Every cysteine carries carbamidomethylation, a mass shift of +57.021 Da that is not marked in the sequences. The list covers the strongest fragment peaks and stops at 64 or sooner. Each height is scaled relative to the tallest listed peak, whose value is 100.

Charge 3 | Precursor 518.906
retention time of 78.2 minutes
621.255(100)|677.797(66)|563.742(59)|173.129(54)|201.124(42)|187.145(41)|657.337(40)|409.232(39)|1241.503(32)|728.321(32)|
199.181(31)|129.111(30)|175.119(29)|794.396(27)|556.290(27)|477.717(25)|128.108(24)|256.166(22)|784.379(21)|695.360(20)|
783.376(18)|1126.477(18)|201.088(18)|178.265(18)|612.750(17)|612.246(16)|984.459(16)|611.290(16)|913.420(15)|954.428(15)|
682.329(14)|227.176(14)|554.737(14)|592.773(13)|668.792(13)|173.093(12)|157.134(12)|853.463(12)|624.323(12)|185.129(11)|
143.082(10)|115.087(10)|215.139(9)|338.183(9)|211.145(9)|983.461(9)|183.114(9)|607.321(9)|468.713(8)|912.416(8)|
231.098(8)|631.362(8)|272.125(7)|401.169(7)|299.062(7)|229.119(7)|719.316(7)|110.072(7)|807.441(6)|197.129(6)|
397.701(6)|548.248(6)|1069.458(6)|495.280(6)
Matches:
1. VTIDGDCHTFAYR (prob. 99%)
Matched intensity: 60%
Cleavages seen: 11 of 12
Protein: Probable sugar ABC transporter, substrate-binding protein (RHE_PC00103, Q2K1E9)
Location: 202-214
Identified fragments: {"immonium H": 110.07, "a2+": 173.13, "y1+": 175.12, "b2-H2O+": 183.11, "internal TI-CO": 187.15, "internal TI-H2O": 197.13, "b2+": 201.12, "internal TI": 215.14, "internal ID": 229.12, "y2+": 338.18, "y6++": 397.70, "internal IDGD": 401.17, "y7-H2O++": 468.71, "y7++": 477.72, "y9-H2O++": 554.74, "y4+": 556.29, "y9++": 563.74, "y10-H2O++": 612.25, "y10-H2O++ isotope": 612.75, "y10++": 621.26, "y5+": 657.34, "y11-H2O++": 668.79, "y11++": 677.80, "y12-H2O++": 719.32, "y12++": 728.32, "y6+": 794.40, "y7+": 954.43, "y8+": 1069.46, "y9+": 1126.48, "y10+": 1241.50}
Probably co-isolated: AALLAEAETASDPHR (3+, m/z 517.93): b2+ 143.08, b3+ 256.17, y3+ 409.23, y5+ 611.29, y6+ 682.33, y7+ 783.38, y8+ 912.42, y9+ 983.46

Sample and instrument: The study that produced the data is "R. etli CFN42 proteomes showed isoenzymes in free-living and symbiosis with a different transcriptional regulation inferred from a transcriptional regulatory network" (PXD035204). Sample origin: Rhizobium etli CFN 42. Recorded for this sample: strain: CFN42; material: free-living cells; setting: free-living culture; time: 6 h growth; medium: minimal medium with ammonium chloride and succinate. Digestion protease: trypsin. Measured on LTQ (HCD).